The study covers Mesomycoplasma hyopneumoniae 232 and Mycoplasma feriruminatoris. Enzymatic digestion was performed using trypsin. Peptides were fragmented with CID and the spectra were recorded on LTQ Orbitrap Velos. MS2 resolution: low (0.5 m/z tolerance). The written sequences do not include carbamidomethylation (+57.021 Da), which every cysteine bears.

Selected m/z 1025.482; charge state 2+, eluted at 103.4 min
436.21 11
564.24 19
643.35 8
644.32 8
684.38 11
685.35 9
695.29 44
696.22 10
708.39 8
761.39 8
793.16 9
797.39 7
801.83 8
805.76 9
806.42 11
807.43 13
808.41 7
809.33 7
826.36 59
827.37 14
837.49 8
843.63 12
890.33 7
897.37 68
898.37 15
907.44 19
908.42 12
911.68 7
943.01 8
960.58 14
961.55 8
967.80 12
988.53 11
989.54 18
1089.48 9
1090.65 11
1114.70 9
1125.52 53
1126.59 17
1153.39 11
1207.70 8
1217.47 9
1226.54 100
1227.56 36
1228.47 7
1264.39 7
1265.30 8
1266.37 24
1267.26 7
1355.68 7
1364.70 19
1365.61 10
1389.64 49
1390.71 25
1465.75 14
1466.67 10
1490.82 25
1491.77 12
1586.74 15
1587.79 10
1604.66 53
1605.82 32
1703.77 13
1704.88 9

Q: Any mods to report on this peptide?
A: No.

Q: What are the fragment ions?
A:
436.21  y3
564.24  y4
695.29  y5
826.36  y6
897.37  y7
1125.52  y9
1226.54  y10
1389.64  y11
1604.66  y13
1703.77  y14
1153.39  b11
1355.68  b13
809.33  y6-NH3
943.01  y17-H2O²⁺
643.35  b7-H2O
644.32  b7-NH3
806.42  b8-H2O
807.43  b8-NH3
907.44  b9-H2O
1586.74  y13-H2O or a15
696.22  y5 isotope
827.37  y6 isotope
898.37  y7 isotope
1126.59  y9 isotope
1227.56  y10 isotope
1390.71  y11 isotope
1605.82  y13 isotope
1704.88  y14 isotope

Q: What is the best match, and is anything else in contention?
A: FAGAVNTYTVEAMMQNFR
Confidence in the match: high, 99%
Lower-ranked matches: nothing close

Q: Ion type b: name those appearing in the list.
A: b11 and b13.

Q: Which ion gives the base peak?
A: What appears at m/z 1226.54 is y10, namely the last 10 residues (TVEAMMQNFR), charge 1+.